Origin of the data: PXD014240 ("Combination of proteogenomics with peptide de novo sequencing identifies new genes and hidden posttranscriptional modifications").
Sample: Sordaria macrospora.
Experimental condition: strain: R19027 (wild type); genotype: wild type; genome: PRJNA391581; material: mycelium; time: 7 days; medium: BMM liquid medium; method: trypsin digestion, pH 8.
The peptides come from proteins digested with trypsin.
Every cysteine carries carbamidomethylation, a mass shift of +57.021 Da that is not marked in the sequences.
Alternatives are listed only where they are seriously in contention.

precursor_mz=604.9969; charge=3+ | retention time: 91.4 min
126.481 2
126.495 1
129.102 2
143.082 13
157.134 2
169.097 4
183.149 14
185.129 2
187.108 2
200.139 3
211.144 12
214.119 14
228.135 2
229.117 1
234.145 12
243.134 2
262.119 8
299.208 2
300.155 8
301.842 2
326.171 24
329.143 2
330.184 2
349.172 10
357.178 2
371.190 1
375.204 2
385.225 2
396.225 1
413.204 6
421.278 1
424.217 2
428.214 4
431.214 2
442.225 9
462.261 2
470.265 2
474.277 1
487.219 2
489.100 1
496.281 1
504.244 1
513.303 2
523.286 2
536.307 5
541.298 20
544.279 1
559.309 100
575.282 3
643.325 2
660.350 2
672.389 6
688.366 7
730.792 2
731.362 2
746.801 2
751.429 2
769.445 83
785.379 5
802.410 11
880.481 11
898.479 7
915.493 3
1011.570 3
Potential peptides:
  AAALDVFNLEPLPLDSK (prob. 0.99)
Mods: none
Mass error: +1.1 ppm
Share of listed intensity explained: 88%
Backbone bonds with an ion: 12 of 16
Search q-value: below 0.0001
Precursor neutral mass: 1811.969 Da
Assigned peaks:
126.481 2 unassigned
126.495 1 unassigned
129.102 2 y1-H2O
143.082 13 b2
157.134 2 internal AL-CO
169.097 4 unassigned
183.149 14 internal PL-CO
185.129 2 internal AL
187.108 2 unassigned
200.139 3 internal NL-CO
211.144 12 internal PL
214.119 14 b3
228.135 2 internal NL
229.117 1 internal LD
234.145 12 y2
243.134 2 internal LE
262.119 8 internal FN
299.208 2 unassigned
300.155 8 internal ALD
301.842 2 unassigned
326.171 24 internal PLD
329.143 2 unassigned
330.184 2 unassigned
349.172 10 y3
357.178 2 internal NLE
371.190 1 internal AALD
375.204 2 internal FNL
385.225 2 y7(2+)
396.225 1 unassigned
413.204 6 internal PLDS
421.278 1 internal PLPL
424.217 2 b5-H2O
428.214 4 unassigned
431.214 2 unassigned
442.225 9 b5
462.261 2 unassigned
470.265 2 unassigned
474.277 1 unassigned
487.219 2 unassigned
489.100 1 unassigned
496.281 1 unassigned
504.244 1 internal FNLE
513.303 2 a6
523.286 2 b6-H2O
536.307 5 internal PLPLD
541.298 20 b6
544.279 1 unassigned
559.309 100 y5
575.282 3 unassigned
643.325 2 unassigned
660.350 2 unassigned
672.389 6 y6
688.366 7 b7
730.792 2 unassigned
731.362 2 unassigned
746.801 2 unassigned
751.429 2 y7-H2O
769.445 83 y7
785.379 5 b8-NH3
802.410 11 b8
880.481 11 y8-H2O
898.479 7 unassigned
915.493 3 b9
1011.570 3 y9